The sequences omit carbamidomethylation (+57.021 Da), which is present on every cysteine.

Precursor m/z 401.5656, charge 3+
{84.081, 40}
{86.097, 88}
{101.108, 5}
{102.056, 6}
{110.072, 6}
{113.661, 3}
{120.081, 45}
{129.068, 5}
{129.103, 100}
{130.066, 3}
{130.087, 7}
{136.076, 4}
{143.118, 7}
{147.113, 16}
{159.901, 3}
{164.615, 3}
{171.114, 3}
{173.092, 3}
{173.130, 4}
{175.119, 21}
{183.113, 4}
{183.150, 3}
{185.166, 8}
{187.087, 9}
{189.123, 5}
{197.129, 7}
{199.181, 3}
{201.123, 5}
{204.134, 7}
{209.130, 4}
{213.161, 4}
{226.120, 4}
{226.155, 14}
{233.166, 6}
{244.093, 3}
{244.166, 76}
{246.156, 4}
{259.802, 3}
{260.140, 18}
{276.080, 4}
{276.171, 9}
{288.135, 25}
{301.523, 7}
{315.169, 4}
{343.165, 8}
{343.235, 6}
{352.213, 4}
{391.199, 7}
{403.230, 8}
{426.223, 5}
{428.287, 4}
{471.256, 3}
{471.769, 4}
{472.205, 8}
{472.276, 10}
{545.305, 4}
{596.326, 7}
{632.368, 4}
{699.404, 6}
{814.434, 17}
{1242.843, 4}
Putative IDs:
  IFKDAGVEVPK 99%
Modifications: none; Chemical formula: C56H91N13O16; Share of listed intensity explained: 68%; Backbone bonds with an ion: 8 of 10; Observed mass: 1201.675 Da; Stretches of unproven order: A5-V7
Annotated peaks: imm. K-NH3 = 84.081 | imm. L/I = 86.097 | imm. K = 101.108 | imm. E = 102.056 | imm. F = 120.081 | AG internal = 129.068 | y1-H2O = 129.103 | y1-NH3 = 130.087 | y1 = 147.113 | VP internal = 197.129 | y2-H2O = 226.155 | a2 = 233.166 | DAG internal = 244.093 | y2 = 244.166 | FK internal = 276.171 | KDA internal = 315.169 | y3 = 343.235 | FKD internal = 391.199 | b9-H2O^2+ = 471.256 | y9^2+ = 471.769 | y4 = 472.276 | y10^2+ = 545.305 | y7 = 699.404 | y8 = 814.434

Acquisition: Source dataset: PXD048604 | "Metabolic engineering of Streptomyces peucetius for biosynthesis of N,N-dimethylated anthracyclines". Biological source: Streptomyces peucetius subsp. caesius. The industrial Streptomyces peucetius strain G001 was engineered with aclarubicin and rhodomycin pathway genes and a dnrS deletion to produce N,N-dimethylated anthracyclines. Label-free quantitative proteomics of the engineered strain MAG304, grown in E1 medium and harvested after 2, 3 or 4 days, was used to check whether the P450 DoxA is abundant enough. Protein digestion was performed with trypsin. Peptides were fragmented with HCD and the spectra were recorded on Q Exactive HF.